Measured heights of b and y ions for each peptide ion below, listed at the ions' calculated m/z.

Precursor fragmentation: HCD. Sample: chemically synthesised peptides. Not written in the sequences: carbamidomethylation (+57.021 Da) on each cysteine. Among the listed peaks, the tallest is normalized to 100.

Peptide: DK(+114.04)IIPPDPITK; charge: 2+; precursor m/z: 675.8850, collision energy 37
(147.113;3) (y1)
(248.160;12) (y2)
(358.172;13) (b2)
(361.245;1) (y3)
(384.219;9) (y7^2)
(458.297;38) (y4)
(471.256;27) (b3)
(497.303;4) (y9^2)
(573.324;2) (y5)
(584.340;6) (b4)
(670.377;11) (y6)
(767.430;100) (y7)
(880.514;10) (y8)
(993.598;3) (y9)

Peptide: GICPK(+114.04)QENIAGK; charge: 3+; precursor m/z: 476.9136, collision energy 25
(147.113;7) (y1)
(171.113;13) (b2)
(204.134;13) (y2)
(275.171;13) (y3)
(331.143;16) (b3)
(380.203;2) (y7^2)
(388.255;5) (y4)
(501.272;7) (y8^2)
(502.298;9) (y5)
(549.799;87) (y9^2)
(613.303;2) (b10^2)
(629.814;100) (y10^2)
(631.341;11) (y6)
(759.400;11) (y7)
(1001.537;2) (y8)

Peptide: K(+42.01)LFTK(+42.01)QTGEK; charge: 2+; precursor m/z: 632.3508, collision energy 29
(147.113;4) (y1)
(284.197;32) (b2)
(333.177;6) (y3)
(431.265;13) (b3)
(434.225;10) (y4)
(490.756;7) (y8^2)
(532.313;2) (b4)
(547.298;2) (y9^2)
(562.283;8) (y5)
(702.419;2) (b5)
(732.389;14) (y6)
(830.477;1) (b6)
(833.436;33) (y7)
(980.505;100) (y8)
(1093.589;17) (y9)

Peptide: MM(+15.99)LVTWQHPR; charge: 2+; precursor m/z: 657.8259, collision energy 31
(175.119;18) (y1)
(272.172;50) (y2)
(279.083;52) (b2)
(392.167;54) (b3)
(409.231;18) (y3)
(491.236;3) (b4)
(537.289;17) (y4)
(592.306;8) (y9^2)
(723.369;30) (y5)
(824.416;100) (y6)
(923.485;69) (y7)
(1036.569;54) (y8)
(1043.480;3) (b8)